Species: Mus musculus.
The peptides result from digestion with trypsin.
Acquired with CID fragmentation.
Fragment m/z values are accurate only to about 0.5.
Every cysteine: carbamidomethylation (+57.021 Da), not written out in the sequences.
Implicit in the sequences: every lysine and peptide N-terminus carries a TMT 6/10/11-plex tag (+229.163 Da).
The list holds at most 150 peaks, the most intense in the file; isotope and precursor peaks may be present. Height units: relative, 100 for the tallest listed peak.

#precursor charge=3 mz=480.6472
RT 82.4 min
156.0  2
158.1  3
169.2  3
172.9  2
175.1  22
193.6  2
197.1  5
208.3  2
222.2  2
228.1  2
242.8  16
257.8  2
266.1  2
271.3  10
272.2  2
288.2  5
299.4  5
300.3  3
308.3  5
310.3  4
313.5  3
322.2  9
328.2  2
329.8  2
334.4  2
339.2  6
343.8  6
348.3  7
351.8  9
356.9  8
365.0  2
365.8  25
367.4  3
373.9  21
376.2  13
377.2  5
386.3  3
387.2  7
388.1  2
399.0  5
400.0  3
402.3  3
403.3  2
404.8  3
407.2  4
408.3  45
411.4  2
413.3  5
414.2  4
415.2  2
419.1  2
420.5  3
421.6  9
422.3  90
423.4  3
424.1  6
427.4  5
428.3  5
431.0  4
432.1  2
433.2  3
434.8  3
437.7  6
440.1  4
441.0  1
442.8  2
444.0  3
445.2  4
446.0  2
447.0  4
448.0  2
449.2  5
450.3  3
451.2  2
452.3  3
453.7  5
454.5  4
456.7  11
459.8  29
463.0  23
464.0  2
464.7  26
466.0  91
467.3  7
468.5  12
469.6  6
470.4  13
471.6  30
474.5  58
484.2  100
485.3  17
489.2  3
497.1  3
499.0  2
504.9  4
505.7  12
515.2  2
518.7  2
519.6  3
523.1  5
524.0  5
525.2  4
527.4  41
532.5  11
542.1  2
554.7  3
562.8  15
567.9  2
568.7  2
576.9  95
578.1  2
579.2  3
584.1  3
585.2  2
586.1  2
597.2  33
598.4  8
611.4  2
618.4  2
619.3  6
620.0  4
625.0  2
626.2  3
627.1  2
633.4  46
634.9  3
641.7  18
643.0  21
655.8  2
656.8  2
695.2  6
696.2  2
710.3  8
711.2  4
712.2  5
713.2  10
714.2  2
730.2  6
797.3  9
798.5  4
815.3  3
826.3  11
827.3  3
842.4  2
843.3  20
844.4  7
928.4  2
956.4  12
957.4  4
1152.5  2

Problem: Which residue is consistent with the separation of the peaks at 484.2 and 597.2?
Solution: The separation is 113.0, consistent with leucine or isoleucine (L/I) at residue mass 113.1.

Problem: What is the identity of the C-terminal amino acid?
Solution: R (arginine).

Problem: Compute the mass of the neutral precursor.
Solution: 1438.920 Da, i.e. (m/z − 1.00728) × 3.

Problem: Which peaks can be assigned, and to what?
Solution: {"175.1": "y_1", "288.2": "y_2", "387.2": "y_3", "484.2": "y_4", "242.8": "y_4++", "597.2": "y_5", "710.3": "y_6", "797.3": "y_7", "322.2": "b_4++", "730.2": "b_5", "365.8": "b_5++", "843.3": "b_6", "422.3": "b_6++", "956.4": "b_7", "527.4": "b_8++", "576.9": "b_9++", "633.4": "b_10++", "466.0": "y_4-H2O", "474.5": "p-H2O+++", "388.1": "y_3 13C", "485.3": "y_4 13C", "598.4": "y_5 13C", "711.2": "y_6 13C", "844.4": "b_6 13C", "957.4": "b_7 13C"}

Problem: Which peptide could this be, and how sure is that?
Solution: {"RGVTSILPVLR": 0.98}

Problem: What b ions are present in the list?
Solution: b4, b5, b6, b7, b8, b9 and b10.

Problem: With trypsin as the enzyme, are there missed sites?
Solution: 1, namely after R1.